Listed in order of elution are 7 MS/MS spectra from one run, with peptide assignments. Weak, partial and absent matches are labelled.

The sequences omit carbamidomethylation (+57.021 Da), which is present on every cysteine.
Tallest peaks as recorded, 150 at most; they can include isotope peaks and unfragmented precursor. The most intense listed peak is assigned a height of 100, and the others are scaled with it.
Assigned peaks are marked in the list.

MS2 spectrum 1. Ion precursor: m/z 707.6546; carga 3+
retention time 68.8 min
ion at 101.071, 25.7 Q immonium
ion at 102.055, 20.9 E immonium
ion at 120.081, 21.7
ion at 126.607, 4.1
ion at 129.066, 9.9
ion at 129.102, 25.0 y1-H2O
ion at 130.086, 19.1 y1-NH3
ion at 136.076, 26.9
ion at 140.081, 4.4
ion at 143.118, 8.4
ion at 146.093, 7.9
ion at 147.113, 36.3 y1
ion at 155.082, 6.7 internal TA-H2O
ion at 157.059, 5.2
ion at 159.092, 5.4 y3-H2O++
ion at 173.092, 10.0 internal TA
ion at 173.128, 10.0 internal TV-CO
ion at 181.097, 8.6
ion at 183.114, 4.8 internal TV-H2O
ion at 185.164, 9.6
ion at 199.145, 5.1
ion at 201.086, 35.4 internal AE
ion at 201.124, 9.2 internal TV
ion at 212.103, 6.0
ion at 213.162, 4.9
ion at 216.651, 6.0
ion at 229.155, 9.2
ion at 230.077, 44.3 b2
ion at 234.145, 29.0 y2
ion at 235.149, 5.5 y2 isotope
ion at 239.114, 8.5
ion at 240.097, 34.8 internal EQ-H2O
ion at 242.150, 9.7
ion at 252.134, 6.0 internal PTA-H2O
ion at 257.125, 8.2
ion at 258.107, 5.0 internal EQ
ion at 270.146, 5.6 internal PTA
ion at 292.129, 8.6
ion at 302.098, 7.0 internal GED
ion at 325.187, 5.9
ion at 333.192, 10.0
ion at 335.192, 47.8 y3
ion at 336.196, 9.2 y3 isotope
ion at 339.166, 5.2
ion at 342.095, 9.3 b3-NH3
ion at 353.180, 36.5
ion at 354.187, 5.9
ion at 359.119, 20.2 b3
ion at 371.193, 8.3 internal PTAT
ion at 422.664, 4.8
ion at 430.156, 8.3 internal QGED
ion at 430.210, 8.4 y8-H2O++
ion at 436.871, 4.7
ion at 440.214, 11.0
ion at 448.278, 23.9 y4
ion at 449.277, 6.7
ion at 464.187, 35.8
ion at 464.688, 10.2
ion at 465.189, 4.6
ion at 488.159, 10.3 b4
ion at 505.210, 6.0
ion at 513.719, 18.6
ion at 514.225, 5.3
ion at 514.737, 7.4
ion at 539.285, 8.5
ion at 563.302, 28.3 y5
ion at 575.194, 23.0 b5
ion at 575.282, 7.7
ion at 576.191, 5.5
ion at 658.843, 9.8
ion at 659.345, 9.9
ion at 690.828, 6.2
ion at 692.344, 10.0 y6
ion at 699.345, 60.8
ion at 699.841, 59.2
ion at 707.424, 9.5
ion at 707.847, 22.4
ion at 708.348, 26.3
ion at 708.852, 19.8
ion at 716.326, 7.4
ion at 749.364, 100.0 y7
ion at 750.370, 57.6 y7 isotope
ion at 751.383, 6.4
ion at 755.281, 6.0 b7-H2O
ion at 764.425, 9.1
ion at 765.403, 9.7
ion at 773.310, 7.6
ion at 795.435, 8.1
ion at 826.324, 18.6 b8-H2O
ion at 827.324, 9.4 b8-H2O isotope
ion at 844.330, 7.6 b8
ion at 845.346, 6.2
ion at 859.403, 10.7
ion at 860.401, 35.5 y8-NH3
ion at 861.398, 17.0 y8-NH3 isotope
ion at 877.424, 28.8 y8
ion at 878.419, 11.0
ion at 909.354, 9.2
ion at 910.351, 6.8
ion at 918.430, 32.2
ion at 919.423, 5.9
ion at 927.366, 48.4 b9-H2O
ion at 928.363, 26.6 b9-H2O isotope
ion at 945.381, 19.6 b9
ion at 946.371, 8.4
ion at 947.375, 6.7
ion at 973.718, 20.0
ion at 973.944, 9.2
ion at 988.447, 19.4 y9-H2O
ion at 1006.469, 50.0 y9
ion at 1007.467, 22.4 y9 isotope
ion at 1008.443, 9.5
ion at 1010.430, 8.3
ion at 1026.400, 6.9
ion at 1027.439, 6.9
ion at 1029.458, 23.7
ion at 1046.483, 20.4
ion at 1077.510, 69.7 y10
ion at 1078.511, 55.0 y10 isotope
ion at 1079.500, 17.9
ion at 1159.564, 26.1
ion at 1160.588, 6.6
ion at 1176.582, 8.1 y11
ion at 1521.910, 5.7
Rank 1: N[Deamidated]NEESPTATVAEQGEDITSK
Estimated probability: 0.70
Next best: NN[Deamidated]EESPTATVAEQGEDITSK 0.25
Precursor neutral mass: 2119.942 Da

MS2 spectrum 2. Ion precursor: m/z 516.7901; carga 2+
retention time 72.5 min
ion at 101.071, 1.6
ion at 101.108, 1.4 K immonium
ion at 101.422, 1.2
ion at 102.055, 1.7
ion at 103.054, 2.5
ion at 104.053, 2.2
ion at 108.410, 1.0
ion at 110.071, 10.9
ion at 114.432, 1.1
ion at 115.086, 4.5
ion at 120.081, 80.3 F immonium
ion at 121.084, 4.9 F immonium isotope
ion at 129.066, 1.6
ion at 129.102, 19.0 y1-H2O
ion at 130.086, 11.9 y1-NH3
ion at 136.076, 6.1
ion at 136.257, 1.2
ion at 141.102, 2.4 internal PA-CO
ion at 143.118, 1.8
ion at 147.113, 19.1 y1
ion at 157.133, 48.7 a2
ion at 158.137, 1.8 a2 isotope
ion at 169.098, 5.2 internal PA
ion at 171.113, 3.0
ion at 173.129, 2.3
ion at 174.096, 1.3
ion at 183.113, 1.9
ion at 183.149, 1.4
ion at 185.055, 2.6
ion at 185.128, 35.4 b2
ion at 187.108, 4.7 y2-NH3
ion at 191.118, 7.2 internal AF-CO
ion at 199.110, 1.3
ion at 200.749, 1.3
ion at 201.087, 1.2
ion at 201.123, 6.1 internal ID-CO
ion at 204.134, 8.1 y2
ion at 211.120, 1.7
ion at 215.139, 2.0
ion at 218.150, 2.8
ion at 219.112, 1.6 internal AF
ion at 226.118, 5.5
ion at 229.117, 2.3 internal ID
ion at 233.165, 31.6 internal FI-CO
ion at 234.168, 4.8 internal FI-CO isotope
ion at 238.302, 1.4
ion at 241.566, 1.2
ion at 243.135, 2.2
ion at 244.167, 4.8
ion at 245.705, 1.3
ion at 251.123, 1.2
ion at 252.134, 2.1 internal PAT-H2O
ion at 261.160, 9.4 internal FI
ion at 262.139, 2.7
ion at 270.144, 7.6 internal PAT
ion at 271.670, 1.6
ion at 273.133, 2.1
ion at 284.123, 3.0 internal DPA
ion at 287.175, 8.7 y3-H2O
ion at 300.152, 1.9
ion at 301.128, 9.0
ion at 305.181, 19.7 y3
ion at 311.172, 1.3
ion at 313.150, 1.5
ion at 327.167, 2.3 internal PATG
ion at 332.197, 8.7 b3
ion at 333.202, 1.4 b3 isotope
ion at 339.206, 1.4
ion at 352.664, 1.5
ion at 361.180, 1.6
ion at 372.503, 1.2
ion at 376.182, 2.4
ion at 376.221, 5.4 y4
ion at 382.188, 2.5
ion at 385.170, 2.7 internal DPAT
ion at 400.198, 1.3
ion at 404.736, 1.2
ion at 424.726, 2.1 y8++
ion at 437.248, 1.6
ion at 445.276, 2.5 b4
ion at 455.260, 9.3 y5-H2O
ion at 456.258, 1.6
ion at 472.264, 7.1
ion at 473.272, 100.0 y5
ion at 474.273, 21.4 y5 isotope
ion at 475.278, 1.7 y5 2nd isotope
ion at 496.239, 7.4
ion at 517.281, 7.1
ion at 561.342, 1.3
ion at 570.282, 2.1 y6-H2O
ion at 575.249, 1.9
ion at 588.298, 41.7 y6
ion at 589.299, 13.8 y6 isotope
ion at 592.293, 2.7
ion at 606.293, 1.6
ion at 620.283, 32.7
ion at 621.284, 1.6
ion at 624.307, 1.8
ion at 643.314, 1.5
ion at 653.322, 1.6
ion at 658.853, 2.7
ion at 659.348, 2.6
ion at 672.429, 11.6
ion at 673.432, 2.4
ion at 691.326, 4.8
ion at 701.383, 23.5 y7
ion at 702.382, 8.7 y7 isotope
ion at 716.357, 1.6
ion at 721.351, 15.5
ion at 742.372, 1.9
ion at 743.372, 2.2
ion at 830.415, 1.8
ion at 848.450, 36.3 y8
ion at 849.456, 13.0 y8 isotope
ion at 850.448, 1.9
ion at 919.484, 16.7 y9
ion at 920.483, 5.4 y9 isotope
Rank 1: LAFIDPATGK
Estimated probability: 0.99
Next best: nothing close
Precursor neutral mass: 1031.566 Da

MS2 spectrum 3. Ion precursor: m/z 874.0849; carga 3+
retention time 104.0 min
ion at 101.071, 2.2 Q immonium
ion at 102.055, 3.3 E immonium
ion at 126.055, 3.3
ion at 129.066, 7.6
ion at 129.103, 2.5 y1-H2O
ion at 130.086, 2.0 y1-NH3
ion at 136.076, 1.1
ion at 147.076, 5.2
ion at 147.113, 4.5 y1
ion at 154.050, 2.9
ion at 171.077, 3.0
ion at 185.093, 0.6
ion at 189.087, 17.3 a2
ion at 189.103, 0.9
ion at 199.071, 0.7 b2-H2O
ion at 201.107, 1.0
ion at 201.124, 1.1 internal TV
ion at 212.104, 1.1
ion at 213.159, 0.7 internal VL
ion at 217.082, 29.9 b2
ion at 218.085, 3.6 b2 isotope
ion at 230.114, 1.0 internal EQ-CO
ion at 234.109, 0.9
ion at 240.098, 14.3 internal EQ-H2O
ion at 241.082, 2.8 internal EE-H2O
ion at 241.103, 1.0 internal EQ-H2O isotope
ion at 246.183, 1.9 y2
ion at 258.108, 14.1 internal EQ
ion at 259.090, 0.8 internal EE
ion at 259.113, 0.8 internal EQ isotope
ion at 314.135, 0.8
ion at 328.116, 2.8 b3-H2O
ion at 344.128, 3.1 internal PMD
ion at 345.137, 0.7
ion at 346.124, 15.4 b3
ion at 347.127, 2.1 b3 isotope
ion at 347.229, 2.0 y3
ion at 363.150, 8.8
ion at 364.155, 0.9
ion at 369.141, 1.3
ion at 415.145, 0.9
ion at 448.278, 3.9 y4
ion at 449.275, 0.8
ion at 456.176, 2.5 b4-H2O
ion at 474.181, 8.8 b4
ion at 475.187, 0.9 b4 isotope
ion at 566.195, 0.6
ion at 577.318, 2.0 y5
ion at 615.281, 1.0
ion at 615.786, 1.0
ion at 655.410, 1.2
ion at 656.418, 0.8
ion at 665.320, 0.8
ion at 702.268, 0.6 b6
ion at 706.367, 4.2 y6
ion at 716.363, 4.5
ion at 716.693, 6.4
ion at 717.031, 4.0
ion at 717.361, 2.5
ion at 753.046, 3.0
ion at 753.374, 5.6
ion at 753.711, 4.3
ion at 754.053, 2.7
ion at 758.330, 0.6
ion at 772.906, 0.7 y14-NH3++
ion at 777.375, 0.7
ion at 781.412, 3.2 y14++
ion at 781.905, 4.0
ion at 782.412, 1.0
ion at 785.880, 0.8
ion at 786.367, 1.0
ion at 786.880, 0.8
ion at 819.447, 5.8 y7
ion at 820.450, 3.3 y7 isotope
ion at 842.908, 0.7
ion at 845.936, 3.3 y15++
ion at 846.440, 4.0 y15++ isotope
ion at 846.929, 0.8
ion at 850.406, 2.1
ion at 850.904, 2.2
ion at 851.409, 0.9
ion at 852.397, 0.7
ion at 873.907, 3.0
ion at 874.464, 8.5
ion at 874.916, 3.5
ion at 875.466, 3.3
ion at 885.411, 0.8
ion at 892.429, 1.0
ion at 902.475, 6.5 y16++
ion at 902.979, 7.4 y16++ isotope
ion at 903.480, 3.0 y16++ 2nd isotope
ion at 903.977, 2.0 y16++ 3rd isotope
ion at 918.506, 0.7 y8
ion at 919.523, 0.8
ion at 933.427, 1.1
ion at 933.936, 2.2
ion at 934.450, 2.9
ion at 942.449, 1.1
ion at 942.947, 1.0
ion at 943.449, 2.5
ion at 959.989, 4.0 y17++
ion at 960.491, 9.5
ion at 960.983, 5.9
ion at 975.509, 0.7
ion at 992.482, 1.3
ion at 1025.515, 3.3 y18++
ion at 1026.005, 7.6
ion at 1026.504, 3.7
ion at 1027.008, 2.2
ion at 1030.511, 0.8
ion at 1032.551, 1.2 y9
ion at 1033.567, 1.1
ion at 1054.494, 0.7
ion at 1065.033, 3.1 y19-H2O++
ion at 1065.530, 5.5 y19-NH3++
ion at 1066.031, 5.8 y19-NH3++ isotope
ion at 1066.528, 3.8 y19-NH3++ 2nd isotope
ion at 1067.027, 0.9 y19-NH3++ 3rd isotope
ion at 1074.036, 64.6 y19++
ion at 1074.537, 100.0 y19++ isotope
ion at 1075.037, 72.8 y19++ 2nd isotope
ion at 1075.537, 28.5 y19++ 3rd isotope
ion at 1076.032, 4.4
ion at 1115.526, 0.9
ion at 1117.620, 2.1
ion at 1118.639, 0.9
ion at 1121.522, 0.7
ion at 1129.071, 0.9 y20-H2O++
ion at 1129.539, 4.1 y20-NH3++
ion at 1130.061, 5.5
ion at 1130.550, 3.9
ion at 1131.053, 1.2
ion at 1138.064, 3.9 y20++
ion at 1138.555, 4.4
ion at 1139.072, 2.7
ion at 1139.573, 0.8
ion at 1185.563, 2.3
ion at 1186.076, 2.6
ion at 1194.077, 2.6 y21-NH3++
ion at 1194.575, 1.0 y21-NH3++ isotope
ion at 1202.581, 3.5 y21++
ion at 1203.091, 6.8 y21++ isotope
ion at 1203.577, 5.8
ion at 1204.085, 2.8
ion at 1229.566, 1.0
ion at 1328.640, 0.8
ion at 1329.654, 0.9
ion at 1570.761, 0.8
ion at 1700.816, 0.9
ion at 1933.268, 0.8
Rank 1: SEEQPMDLENRSTANVLEETTVK
Estimated probability: 0.99
Next best: nothing close
Precursor neutral mass: 2619.233 Da

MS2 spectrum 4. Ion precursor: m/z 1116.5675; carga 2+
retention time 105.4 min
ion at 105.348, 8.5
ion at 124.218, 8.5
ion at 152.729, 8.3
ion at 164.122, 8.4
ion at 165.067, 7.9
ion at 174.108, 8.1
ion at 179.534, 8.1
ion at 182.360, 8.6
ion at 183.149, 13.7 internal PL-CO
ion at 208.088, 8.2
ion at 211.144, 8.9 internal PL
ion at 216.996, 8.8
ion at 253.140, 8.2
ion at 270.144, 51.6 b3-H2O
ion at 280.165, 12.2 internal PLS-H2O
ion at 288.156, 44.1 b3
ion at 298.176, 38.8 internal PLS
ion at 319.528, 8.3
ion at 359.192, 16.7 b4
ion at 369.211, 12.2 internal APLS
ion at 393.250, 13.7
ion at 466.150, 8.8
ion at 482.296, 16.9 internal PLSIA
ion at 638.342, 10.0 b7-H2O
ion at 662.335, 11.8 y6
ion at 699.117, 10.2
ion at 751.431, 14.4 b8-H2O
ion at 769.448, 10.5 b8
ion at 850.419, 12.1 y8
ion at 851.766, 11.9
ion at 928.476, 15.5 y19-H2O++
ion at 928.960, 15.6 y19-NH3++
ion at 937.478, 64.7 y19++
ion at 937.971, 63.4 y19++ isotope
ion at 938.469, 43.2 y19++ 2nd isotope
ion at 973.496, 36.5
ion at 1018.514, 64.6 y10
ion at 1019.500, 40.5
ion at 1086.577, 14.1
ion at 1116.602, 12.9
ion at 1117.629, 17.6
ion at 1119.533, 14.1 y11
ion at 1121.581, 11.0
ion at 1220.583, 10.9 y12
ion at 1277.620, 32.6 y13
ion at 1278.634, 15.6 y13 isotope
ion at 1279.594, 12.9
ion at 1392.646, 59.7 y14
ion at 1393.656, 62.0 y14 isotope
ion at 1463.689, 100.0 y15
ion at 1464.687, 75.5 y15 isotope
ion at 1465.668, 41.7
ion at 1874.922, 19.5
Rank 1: TSVAPLSIAN[Deamidated]GTTPASTSEDAIK
Estimated probability: 0.90
Next best: nothing close
Precursor neutral mass: 2231.120 Da

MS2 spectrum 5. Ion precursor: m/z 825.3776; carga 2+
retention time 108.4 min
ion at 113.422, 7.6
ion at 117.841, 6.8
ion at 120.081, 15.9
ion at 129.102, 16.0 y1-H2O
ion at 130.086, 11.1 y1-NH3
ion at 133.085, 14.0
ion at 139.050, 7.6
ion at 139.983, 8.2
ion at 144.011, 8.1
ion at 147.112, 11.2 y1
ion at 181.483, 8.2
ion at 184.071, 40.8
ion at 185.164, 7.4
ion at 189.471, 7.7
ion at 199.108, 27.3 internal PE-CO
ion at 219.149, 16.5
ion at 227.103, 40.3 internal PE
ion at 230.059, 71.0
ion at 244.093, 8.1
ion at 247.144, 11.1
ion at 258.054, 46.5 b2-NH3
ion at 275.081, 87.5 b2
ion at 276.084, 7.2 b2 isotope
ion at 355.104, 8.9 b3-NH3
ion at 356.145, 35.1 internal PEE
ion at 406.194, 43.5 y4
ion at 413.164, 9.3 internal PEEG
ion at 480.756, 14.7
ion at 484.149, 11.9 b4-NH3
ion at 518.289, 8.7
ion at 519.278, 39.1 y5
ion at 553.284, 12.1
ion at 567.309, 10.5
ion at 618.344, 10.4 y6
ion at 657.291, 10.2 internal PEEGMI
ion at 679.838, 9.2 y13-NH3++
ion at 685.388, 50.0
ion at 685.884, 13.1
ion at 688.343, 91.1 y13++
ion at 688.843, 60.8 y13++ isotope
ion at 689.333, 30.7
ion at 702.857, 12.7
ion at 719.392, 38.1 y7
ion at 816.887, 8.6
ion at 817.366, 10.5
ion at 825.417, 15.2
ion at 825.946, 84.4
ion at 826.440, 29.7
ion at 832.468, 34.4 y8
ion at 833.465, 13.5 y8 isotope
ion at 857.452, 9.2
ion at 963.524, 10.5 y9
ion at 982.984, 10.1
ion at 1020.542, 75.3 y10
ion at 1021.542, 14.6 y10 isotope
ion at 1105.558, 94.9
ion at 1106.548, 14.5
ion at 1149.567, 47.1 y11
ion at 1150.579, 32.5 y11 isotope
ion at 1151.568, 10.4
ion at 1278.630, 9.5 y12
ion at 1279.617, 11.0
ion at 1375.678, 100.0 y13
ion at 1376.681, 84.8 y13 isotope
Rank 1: CNPEEGMITVLGSDK
Estimated probability: 0.99
Next best: nothing close
Precursor neutral mass: 1648.741 Da

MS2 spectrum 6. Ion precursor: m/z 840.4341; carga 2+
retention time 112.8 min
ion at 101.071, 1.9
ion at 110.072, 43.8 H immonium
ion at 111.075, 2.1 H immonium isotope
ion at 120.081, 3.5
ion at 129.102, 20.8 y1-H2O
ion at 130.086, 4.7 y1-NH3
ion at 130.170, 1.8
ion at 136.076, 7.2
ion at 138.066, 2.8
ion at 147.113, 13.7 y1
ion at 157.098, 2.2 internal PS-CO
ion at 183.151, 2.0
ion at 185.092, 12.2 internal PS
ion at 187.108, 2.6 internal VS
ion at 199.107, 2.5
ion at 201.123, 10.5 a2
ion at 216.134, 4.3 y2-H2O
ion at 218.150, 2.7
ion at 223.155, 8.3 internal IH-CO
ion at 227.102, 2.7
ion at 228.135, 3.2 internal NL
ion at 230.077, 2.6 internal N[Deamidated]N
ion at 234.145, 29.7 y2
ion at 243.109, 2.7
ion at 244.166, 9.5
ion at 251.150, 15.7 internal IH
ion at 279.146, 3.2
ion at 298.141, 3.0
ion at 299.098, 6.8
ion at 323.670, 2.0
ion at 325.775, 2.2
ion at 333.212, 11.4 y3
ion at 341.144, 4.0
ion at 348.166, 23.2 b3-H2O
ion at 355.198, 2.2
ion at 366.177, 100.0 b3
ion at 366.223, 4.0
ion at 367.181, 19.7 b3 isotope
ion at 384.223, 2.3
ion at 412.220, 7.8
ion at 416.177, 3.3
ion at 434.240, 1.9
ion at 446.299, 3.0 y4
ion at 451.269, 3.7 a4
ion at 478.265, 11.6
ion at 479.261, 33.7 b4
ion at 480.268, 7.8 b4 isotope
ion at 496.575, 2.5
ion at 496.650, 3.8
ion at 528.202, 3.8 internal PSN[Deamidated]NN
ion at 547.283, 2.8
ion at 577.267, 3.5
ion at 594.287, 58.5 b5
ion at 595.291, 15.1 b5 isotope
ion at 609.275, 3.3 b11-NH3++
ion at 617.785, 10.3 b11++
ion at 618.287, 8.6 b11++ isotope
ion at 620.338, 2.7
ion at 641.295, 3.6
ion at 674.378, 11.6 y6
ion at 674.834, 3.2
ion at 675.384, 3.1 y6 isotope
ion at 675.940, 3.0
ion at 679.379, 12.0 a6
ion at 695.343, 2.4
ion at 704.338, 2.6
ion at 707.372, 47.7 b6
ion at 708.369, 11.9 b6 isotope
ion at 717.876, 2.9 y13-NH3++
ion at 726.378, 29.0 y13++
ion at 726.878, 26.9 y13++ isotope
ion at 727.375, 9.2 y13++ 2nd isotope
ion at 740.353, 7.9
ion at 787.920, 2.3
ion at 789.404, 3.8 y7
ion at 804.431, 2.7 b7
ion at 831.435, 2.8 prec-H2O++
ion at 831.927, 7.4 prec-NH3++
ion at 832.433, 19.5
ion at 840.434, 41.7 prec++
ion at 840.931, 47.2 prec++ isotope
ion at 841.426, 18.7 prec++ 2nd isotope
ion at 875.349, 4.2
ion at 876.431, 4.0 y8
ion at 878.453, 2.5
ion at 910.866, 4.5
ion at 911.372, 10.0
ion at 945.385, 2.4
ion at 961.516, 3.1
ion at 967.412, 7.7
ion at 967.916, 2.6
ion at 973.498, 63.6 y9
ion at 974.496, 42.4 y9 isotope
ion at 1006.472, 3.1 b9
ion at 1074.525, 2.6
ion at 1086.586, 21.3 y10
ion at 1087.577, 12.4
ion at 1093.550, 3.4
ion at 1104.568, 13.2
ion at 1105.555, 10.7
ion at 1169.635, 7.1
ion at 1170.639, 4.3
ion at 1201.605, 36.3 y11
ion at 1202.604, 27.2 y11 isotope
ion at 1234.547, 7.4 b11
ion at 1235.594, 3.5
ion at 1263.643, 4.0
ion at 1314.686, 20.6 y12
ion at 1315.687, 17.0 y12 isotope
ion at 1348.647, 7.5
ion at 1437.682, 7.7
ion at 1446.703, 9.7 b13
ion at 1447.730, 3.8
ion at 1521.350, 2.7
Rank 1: DIHLDLPSN[Deamidated]NNLVSK
Estimated probability: 0.95
Next best: nothing close
Precursor neutral mass: 1678.854 Da

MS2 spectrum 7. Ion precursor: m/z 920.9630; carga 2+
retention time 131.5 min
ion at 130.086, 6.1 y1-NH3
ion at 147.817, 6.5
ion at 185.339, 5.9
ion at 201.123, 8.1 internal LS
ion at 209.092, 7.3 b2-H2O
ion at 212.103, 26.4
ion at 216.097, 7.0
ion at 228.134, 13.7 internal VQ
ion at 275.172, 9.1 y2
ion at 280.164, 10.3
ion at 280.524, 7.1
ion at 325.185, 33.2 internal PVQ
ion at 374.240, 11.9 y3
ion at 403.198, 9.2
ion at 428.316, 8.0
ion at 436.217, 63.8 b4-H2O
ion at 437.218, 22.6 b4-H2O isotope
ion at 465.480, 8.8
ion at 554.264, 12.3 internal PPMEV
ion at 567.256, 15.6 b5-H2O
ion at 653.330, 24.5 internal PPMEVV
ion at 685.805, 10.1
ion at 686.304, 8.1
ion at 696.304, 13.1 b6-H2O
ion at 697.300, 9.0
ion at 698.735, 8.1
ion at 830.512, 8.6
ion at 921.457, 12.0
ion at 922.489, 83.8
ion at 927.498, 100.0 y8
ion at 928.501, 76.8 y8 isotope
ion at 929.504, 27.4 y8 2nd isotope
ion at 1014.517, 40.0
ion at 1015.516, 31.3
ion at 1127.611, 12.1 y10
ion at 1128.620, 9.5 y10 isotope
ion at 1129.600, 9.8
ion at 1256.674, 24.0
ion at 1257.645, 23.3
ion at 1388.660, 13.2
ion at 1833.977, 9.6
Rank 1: EPVQMELSPPMEVVQK
Estimated probability: 0.90
Next best: nothing close
Precursor neutral mass: 1839.911 Da

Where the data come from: Species: Homo sapiens. Digestion protease: trypsin. MS/MS fragmentation: HCD.